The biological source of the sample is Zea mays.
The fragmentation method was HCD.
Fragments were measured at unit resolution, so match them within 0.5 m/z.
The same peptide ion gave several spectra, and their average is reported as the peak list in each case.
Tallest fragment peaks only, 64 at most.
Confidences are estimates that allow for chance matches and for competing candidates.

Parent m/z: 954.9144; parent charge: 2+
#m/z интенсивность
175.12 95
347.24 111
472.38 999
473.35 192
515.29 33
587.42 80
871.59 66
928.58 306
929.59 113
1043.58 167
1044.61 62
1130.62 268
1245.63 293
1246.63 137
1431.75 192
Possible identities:
1. MSAGMWDSN(deam)GVANDPSLR	95%
2. MSAGMWDSNGVAN(deam)DPSLR	5%
The peaks do not settle the modification site.
Modifications: deamidation on N9; Calculated mass: 1907.8142 Da; Matched intensity: 99%; Order taken from the database: M1-G4, V11-N13, P15-L17
Peak labels, taking the likeliest candidate: {"175.12": "y1", "347.24": "b4", "472.38": "y4", "473.35": "y4+i", "587.42": "y5", "871.59": "y8", "928.58": "y9", "929.59": "y9+i", "1043.58": "y10", "1044.61": "y10+i", "1130.62": "y11", "1245.63": "y12", "1246.63": "y12+i", "1431.75": "y13"}